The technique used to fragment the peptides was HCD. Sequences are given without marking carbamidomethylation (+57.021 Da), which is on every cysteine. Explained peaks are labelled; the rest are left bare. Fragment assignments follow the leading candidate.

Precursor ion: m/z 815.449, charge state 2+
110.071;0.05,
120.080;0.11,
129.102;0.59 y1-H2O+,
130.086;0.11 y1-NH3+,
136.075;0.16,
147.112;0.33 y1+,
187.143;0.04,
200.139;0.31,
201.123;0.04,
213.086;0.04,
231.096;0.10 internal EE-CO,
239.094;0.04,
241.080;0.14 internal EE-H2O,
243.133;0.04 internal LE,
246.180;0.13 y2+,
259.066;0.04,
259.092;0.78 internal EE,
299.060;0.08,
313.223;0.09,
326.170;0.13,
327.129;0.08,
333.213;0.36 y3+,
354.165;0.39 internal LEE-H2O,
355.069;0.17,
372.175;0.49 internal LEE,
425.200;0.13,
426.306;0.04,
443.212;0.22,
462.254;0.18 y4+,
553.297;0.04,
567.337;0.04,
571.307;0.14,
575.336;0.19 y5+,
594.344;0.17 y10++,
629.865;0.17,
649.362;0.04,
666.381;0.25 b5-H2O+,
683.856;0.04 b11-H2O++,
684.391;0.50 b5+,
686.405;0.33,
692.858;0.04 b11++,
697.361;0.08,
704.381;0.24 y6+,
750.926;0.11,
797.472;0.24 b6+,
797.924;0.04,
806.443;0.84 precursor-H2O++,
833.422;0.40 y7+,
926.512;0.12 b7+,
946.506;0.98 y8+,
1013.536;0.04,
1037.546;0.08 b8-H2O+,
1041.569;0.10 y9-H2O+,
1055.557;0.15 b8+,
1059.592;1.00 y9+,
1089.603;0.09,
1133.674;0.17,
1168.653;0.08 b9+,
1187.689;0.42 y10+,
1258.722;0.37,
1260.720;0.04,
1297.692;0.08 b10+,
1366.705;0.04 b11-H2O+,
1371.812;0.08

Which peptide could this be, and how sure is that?
[+43.0058]-RENKILEEIESVK
Match confidence: 90%
Close rivals: none in contention

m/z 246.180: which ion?
For m/z 246.180, the assignment is y2+: the last 2 residues (VK), charge 1+.

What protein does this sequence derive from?
POTE ankyrin domain family member B2 (POTEB2, H3BUK9), residues 513 to 525 (shared; other genes: 3).